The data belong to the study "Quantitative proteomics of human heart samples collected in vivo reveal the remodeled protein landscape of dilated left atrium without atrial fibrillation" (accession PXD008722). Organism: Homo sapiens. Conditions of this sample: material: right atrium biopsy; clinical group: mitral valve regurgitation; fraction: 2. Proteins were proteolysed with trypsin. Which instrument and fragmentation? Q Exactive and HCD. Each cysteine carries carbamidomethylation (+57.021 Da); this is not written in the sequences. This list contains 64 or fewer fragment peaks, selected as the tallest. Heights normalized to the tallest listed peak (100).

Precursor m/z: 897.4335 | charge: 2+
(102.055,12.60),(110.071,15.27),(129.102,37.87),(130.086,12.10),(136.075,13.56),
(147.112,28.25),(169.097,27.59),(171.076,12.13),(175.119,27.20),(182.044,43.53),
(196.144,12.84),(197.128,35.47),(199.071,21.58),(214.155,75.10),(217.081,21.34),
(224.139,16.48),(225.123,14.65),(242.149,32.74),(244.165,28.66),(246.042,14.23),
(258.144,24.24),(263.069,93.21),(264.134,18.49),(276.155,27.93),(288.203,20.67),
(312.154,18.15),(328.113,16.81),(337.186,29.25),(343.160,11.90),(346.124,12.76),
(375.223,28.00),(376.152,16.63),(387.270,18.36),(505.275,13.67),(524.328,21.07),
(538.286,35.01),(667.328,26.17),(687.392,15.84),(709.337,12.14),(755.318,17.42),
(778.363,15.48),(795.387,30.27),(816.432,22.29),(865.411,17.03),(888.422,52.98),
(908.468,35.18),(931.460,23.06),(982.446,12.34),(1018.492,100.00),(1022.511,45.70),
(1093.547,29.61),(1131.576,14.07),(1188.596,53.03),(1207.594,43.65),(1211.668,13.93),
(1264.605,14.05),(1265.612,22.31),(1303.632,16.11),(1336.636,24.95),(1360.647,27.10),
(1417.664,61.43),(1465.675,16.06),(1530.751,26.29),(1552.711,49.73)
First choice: QLSEENANLQEYVEK [99%]
Chemical formula: C76H120N20O30
Share of listed intensity explained: 49%
Backbone bonds with an ion: 13 of 14
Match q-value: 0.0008
Protein match: Microtubule-associated tumor suppressor candidate 2 (MTUS2, Q5JR59)
Location: 1300-1314
Protein's organism: Homo sapiens
Measured neutral mass: 1792.852 Da
Assignments:
(102.055,12.60) = imm(E),(110.071,15.27) = none,(129.102,37.87) = y1-H2O,(130.086,12.10) = y1-NH3,(136.075,13.56) = imm(Y),
(147.112,28.25) = y1,(169.097,27.59) = none,(171.076,12.13) = none,(175.119,27.20) = none,(182.044,43.53) = none,
(196.144,12.84) = none,(197.128,35.47) = none,(199.071,21.58) = SE-H2O internal,(214.155,75.10) = a2,(217.081,21.34) = SE internal,
(224.139,16.48) = b2-H2O,(225.123,14.65) = b2-NH3,(242.149,32.74) = b2,(244.165,28.66) = none,(246.042,14.23) = none,
(258.144,24.24) = y2-H2O,(263.069,93.21) = none,(264.134,18.49) = none,(276.155,27.93) = y2,(288.203,20.67) = none,
(312.154,18.15) = b3-NH3,(328.113,16.81) = SEE-H2O internal,(337.186,29.25) = none,(343.160,11.90) = none,(346.124,12.76) = SEE internal,
(375.223,28.00) = y3,(376.152,16.63) = none,(387.270,18.36) = none,(505.275,13.67) = none,(524.328,21.07) = none,
(538.286,35.01) = y4,(667.328,26.17) = y5,(687.392,15.84) = none,(709.337,12.14) = none,(755.318,17.42) = b7-NH3,
(778.363,15.48) = y6-NH3,(795.387,30.27) = y6,(816.432,22.29) = none,(865.411,17.03) = none,(888.422,52.98) = p-H2O++,
(908.468,35.18) = y7,(931.460,23.06) = none,(982.446,12.34) = b9-NH3,(1018.492,100.00) = none,(1022.511,45.70) = y8,
(1093.547,29.61) = y9,(1131.576,14.07) = none,(1188.596,53.03) = none,(1207.594,43.65) = y10,(1211.668,13.93) = none,
(1264.605,14.05) = none,(1265.612,22.31) = none,(1303.632,16.11) = none,(1336.636,24.95) = y11,(1360.647,27.10) = none,
(1417.664,61.43) = none,(1465.675,16.06) = y12,(1530.751,26.29) = none,(1552.711,49.73) = y13